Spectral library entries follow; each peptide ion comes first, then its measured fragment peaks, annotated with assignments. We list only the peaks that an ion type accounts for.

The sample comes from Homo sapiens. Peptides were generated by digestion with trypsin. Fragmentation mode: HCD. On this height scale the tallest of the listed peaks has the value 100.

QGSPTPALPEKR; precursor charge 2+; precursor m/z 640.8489
101.070	10	a1
168.076	8	b2-H2O
169.060	7	b2-NH3
169.096	7	internal PA
171.112	18	internal PT-CO
175.118	13	y1
185.091	7	internal SP
186.087	23	b2
199.108	11	internal PT
255.108	15	b3-H2O
256.092	15	b3-NH3
258.145	6	internal EK
273.119	37	b3
282.181	5	internal PAL
303.213	14	y2
405.746	39	y7++
453.208	7	b5-H2O
454.196	9	b5-NH3
456.272	6	y8++
504.794	24	y9++
529.308	47	y4
539.312	9	y10-H2O++
548.313	13	y10++
631.846	56	p-H2O++
632.342	58	p-NH3++
713.438	12	y6
734.377	4	b8-H2O
793.455	4	y7-NH3
810.482	100	y7
911.534	21	y8
1008.580	63	y9
Match confidence: 0.99

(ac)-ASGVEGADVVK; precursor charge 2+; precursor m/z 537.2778
102.055	9	Imm-E
129.102	28	y1-H2O
130.086	8	y1-NH3
145.061	3	internal SG
147.113	27	y1
157.098	5	internal GV
173.092	55	a2
183.077	22	b2-H2O
187.072	7	internal EG
201.087	28	b2
201.123	8	internal VE-CO
229.118	12	internal VE
240.098	56	b3-H2O
244.094	5	internal GAD
246.182	18	y2
258.109	35	b3
286.142	7	internal GVE
329.185	15	a4
343.164	9	internal GVEG
345.251	9	y3
357.177	14	b4
373.138	11	internal EGAD
408.727	3	y8++
460.281	10	y4
531.319	5	y5
588.334	46	y6
699.378	12	y7-H2O
717.378	100	y7
729.316	11	b8
816.450	21	y8
873.469	81	y9
960.498	36	y10
Match confidence: 0.99

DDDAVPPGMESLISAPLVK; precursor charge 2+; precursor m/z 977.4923
147.112	1	y1
187.070	1	internal DA
231.059	3	b2
246.179	1	y2
286.139	2	internal DAV
302.097	1	internal DDA
346.087	21	b3
389.127	3	a4
399.112	1	b4-H2O
417.124	31	b4
456.318	5	y4
488.193	3	a5
512.217	1	internal PPGME
516.192	5	b5
614.381	3	y6
671.373	6	y13++
719.899	100	y14++
727.461	1	y7
927.578	1	y9
1244.685	4	y12
1341.737	4	y13
1438.793	33	y14
Match confidence: 0.99

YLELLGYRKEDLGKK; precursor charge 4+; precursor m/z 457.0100
129.102	22	y1-H2O
130.086	6	y1-NH3
136.076	100	Imm-Y
147.113	10	y1
186.124	5	internal GK
215.139	31	internal LE-CO
225.123	4	internal LE-H2O
243.134	22	internal LE
249.159	49	a2
275.207	2	y2
277.154	9	b2
332.230	3	y3
338.207	1	internal LEL-H2O
356.217	3	internal LEL
398.559	1	y10+++
406.200	3	b3
436.254	5	y11+++
445.314	15	y4
473.949	4	y12+++
487.291	1	y8++
516.963	4	y13+++
554.658	5	y14+++
560.335	1	y5
568.827	3	b9++
588.329	8	y10-H2O++
597.335	47	y10++
644.873	2	y11-H2O++
645.370	6	y11-NH3++
653.877	38	y11++
701.410	4	y12-H2O++
710.419	30	y12++
765.928	5	y13-H2O++
774.940	15	y13++
817.478	1	y7
Match confidence: 0.99